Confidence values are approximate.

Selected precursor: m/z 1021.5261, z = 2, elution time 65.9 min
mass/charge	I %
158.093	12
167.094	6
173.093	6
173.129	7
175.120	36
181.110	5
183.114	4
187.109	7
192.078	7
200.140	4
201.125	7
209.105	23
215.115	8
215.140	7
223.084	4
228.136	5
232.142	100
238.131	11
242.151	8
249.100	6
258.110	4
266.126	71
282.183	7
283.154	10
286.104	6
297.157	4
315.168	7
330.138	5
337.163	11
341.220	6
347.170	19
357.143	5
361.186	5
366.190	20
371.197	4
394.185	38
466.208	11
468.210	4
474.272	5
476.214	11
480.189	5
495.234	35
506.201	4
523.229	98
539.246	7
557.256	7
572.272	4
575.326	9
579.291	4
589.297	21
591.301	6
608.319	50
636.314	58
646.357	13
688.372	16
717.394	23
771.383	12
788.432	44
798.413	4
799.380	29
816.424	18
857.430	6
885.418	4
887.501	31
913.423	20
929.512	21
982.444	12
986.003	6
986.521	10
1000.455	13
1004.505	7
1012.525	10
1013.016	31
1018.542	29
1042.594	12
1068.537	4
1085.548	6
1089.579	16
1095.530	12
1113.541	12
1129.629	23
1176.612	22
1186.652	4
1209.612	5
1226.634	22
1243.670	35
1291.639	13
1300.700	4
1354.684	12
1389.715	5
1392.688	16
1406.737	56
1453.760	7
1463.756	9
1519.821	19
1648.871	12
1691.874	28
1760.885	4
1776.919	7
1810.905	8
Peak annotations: 175.120 -> y_1 +R, 232.142 -> y_2 +G, 347.170 -> y_3 +D, 476.214 -> y_4 +E, 589.297 -> y_5 +L, 688.372 -> y_6 +V, 816.424 -> y_7 +Q, 929.512 -> y_8 +L, 1042.594 -> y_9 +L, 1129.629 -> y_10 +S, 1243.670 -> y_11 +N, 1406.737 -> y_12 +Y, 1519.821 -> y_13 +I, 1648.871 -> y_14 +E, 1776.919 -> y_15 +Q, 266.126 -> b_2 +(+57.02)-AH, 394.185 -> b_3 +Q, 523.229 -> b_4 +E, 636.314 -> b_5 +I, 799.380 -> b_6 +Y, 913.423 -> b_7 +N, 1000.455 -> b_8 +S, 1113.541 -> b_9 +L, 1226.634 -> b_10 +L, 1354.684 -> b_11 +Q, 1453.760 -> b_12 +V, 1810.905 -> b_15 +LED, 158.093 -> y_1-NH3, 215.115 -> y_2-NH3, 572.272 -> y_5-NH3, 798.413 -> y_7-H2O, 1389.715 -> y_12-NH3, 506.201 -> b_4-NH3, 982.444 -> b_8-H2O, 1095.530 -> b_9-H2O, 238.131 -> a_2, 366.190 -> a_3, 495.234 -> a_4, 608.319 -> a_5, 771.383 -> a_6, 1085.548 -> a_9, 1012.525 -> parent-H2O^2, 1013.016 -> parent-NH3^2, 173.129 -> internal SL-CO, 183.114 -> internal SL-H2O, 200.140 -> internal QV-CO, 201.125 -> internal SL, 228.136 -> internal QV, 242.151 -> internal LQ, 258.110 -> internal QE, 297.157 -> internal NSL-H2O, 315.168 -> internal NSL, 341.220 -> internal LQV, 371.197 -> internal QEI
Possible peptides:
1) (+57.02)-AHQEIYNSLLQVLEDGR, probability 0.70
Observed mass: 2041.038 Da

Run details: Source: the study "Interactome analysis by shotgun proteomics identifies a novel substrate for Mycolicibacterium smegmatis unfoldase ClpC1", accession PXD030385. Organism of origin: Mycolicibacterium smegmatis MC2 155. Experimental condition: strain: MC2155; treatment: anti-FLAG co-immunoprecipitation. The digest was prepared with trypsin. Acquisition was done on Q Exactive.